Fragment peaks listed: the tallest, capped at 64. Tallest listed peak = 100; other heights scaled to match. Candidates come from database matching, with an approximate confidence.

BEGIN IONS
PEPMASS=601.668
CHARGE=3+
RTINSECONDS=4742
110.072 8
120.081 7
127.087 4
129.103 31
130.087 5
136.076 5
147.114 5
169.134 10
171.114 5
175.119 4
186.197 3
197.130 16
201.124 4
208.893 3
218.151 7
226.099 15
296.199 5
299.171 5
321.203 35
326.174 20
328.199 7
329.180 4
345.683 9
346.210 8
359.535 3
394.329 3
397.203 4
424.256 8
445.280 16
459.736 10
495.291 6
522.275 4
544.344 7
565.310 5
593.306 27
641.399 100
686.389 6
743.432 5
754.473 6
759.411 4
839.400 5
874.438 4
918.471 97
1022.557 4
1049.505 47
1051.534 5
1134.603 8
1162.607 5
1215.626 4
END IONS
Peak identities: y1-H2O (129.103); y1-NH3 (130.087); imm(Y) (136.076); y1 (147.114); int(PV-CO) (169.134); int(PV) (197.130); y2-NH3 (201.124); y2 (218.151); int(PVV) (296.199); int(VQA) (299.171); y6 2+ (321.203); int(PLD) (326.174); y3-H2O (328.199); y3-NH3 (329.180); b6 2+ (345.683); y3 (346.210); int(PVVQ) (424.256); y4 (445.280); b8 2+ (459.736); int(PVVQA) (495.291); b4 (522.275); y5 (544.344); a5 (565.310); b5 (593.306); y6 (641.399); y7 (754.473); b8 (918.471); b9 (1049.505); a10 (1134.603); b10 (1162.607)
Shortlist:
* TRYTAPLDMIPVVQAK (0.99)
Modifications: none; Chemical formula: C81H135N21O23S; Calculated mass: 1801.9760 Da; Bond coverage: 11 of 15; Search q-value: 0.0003; Protein: Nebulin isoform X1 (NEB, A0ABM5F1Q5); Position in protein: 887-902; Taxon: Pogona vitticeps; Stretches of unproven order: T1-T4, L7-D8

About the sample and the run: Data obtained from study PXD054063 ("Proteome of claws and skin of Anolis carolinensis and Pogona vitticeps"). The study covers Anolis carolinensis and Pogona vitticeps. Experimental condition: material: back skin. Protease: trypsin. Fragmentation by HCD; spectra measured on Orbitrap Exploris 480.